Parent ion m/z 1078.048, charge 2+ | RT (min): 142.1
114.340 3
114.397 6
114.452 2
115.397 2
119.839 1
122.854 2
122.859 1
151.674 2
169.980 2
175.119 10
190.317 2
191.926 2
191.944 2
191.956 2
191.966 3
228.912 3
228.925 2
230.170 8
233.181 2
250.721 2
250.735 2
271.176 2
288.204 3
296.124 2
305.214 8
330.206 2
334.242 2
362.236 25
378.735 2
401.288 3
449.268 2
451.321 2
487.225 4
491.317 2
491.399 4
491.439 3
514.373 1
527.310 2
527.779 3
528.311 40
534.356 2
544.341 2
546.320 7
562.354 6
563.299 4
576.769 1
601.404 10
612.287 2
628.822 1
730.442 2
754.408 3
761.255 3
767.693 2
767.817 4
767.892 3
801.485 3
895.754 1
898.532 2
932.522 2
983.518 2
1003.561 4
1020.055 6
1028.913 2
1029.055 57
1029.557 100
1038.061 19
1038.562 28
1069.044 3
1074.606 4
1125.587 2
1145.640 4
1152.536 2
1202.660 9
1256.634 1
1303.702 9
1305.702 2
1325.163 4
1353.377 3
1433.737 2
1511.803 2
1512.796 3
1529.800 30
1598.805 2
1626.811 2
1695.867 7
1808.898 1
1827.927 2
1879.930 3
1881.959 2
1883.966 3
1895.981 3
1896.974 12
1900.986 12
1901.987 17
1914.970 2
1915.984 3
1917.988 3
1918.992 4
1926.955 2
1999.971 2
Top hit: (+304.21)-GPS(+79.97)PETGAAAMAESIIIR [99%]
Modifications: a TMTpro tag on the N-terminus and phosphorylation on S3
Molecular formula: C83[13C]7H153N22[15N]2O32PS
Monoisotopic mass: 2154.0717 Da
Bonds covered: 15 of 17
Source protein: Nuclear protein localization protein 4 homolog (Nploc4, A0A991EQV5)
Residues: 34-51
Measured neutral mass: 2154.081 Da
Fragment ions: {"y1": 175.119, "y2": 288.204, "y3": 401.288, "y4": 514.373, "y5": 601.404, "y6": 730.442, "y7": 801.485, "y8": 932.522, "y9": 1003.561, "y10": 1074.606, "y11": 1145.640, "y12": 1202.660, "y13": 1303.702, "y15": 1529.800, "b1": 362.236, "b9": 1152.536, "y2-NH3": 271.176, "y15-H2O": 1511.803, "y17-H3PO4": 1695.867, "b3-H3PO4": 528.311, "b5-H3PO4": 754.408, "b8-H3PO4": 983.518, "b10-H3PO4": 1125.587, "b11-H3PO4": 1256.634, "a1": 334.242, "precursor-H3PO4++": 1029.055, "precursor-H2O++": 1069.044, "cleaved tag": 305.214, "precursor-H3PO4++ isotope": 1029.557, "y15-H2O isotope": 1512.796}

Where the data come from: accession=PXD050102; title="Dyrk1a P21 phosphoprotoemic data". Sample species: Mus musculus. Conditions of this sample: material: whole brain; time: postnatal day 21; extract: phosphopeptide immunoaffinity enrichment. The enzyme used for digestion was trypsin. Instrument: Orbitrap Fusion (fragmentation by HCD).